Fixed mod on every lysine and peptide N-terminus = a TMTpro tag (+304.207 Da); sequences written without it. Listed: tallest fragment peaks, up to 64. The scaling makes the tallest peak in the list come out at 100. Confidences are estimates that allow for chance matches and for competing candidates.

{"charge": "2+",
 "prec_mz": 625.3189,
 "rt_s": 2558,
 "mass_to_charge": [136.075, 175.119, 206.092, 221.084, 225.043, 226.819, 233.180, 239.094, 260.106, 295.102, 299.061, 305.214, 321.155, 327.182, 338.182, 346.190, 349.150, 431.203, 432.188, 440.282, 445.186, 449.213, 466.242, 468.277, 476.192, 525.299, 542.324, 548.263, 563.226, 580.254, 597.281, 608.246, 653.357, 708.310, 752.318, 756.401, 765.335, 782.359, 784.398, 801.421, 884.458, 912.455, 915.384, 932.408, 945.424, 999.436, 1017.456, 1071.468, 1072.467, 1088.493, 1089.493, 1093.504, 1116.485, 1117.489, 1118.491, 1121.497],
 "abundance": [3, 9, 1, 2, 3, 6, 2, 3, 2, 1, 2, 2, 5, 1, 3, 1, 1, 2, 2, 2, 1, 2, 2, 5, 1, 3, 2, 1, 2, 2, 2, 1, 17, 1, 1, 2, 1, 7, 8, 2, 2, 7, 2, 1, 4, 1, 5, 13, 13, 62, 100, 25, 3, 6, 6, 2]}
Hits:
1. YGQMQYR - 99%
PTMs: only the fixed ones; Formula: C49[13C]7H85N13[15N]2O15S; Mass error: -1.1 ppm; Share of listed intensity explained: 24%; Bonds covered: 6 of 6
Interpreted peaks: imm. Y at 136.075; y1 at 175.119; tag ion at 305.214; y2-NH3 at 321.155; y2 at 338.182; a1 at 440.282; int(GQMQ) at 445.186; y3-NH3 at 449.213; y3 at 466.242; b1 at 468.277; b2 at 525.299; y4-NH3 at 580.254; y4 at 597.281; b3 at 653.357; y5-NH3 at 708.310; a4 at 756.401; y6-NH3 at 765.335; y6 at 782.359; b4 at 784.398; a5 at 884.458; b5 at 912.455

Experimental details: The protease used was trypsin. Spectrometer: Orbitrap Fusion Lumos.